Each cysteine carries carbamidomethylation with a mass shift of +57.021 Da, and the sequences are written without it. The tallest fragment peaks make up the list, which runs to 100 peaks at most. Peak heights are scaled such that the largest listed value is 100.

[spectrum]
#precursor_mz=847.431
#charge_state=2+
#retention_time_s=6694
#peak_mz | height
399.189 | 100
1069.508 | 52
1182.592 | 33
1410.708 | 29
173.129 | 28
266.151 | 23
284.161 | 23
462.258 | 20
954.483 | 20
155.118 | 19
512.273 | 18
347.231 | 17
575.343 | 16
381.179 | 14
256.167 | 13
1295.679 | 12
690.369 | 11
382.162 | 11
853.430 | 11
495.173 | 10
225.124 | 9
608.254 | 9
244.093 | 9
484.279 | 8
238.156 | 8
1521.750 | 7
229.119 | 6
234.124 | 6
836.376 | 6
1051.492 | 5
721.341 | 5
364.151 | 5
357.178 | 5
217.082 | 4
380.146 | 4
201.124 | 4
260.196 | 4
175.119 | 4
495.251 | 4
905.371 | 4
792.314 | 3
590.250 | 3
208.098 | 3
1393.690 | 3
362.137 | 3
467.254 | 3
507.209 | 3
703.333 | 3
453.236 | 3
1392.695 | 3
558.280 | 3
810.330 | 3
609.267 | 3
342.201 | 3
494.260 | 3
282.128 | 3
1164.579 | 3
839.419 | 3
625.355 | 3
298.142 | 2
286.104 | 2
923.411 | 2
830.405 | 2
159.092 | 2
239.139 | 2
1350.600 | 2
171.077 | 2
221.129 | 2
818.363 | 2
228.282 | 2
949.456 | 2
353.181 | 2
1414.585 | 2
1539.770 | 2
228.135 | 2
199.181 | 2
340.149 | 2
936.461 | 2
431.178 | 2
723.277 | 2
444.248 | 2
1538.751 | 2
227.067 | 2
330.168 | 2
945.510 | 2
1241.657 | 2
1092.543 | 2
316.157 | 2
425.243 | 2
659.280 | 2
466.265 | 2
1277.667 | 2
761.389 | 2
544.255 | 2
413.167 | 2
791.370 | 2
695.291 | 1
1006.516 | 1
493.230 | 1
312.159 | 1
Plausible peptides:
1) [Acetyl]-IQDLIDTYDIDSLK - 65%
Assigned peaks:
| m/z | ion |
|---|---|
| 399.189 | b3 |
| 1069.508 | y9 |
| 1182.592 | y10 |
| 1410.708 | y12 |
| 173.129 | int. SL-28 |
| 266.151 | b2-18 |
| 284.161 | b2 |
| 462.258 | y4 |
| 954.483 | y8 |
| 512.273 | b4 |
| 347.231 | y3 |
| 575.343 | y5 |
| 381.179 | b3-18 |
| 256.167 | a2 |
| 1295.679 | y11 |
| 690.369 | y6 |
| 382.162 | b3-17 |
| 853.430 | y7 |
| 495.173 | int. DTYD |
| 244.093 | int. QD |
| 484.279 | a4 |
| 1521.750 | y13-17 |
| 229.119 | int. DL |
| 1051.492 | y9-18 |
| 357.178 | int. QDL |
| 217.082 | int. DT |
| 380.146 | int. DTY |
| 201.124 | int. SL |
| 260.196 | y2 |
| 495.251 | b4-17 |
| 1393.690 | y12-17 |
| 362.137 | int. DTY-18 |
| 507.209 | int. YDID |
| 1392.695 | y12-18 |
| 342.201 | int. DLI |
| 494.260 | b4-18 |
| 1164.579 | y10-18 |
| 625.355 | b5 |
| 431.178 | int. DIDS |
| 444.248 | y4-18 |
| 1538.751 | y13 |
| 330.168 | int. IDT |
| 1277.667 | y11-18 |
| 493.230 | int. IDTY |
| 312.159 | int. IDT-18 |

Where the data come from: The sample originates from Bombyx mori. Experimental condition: material: whole animal; time: pupa, day 3 post-pupation; stage: pupa. The protease used was trypsin. Instrument: Orbitrap Exploris 480, HCD.